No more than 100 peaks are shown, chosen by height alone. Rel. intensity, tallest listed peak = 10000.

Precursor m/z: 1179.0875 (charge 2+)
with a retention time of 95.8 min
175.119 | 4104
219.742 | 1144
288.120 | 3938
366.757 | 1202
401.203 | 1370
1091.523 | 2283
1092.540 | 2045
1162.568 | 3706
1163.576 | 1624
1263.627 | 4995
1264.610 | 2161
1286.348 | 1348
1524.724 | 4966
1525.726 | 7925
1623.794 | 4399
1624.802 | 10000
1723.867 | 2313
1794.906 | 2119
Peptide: TEGIYAVVNFTATSAATQELDR (prob. 0.90)
Mods: none | Chemical formula: C102H161N27O37 | Error: +2.5 ppm | Backbone bonds with an ion: 9 of 21 | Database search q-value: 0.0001 | Stretches of unproven order: T1-G3, Y5-V7, N9-F10, T13-A15, A16-D21
Peak labels: 1525.726 is b15, 1263.627 is y12, 1524.724 is y14, 1623.794 is y15, 175.119 is y1, 288.120 is b3, 1162.568 is y11, 1091.523 is y10, 1163.576 is y11 isotope, 401.203 is b4

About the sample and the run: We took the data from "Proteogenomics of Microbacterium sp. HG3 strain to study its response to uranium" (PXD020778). The sample originates from Microbacterium sp. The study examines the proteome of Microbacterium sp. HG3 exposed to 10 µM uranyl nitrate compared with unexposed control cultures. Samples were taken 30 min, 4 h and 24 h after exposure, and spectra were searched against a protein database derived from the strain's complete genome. The sample: strain: HG3. The digestion used trypsin. Acquired on Q Exactive HF.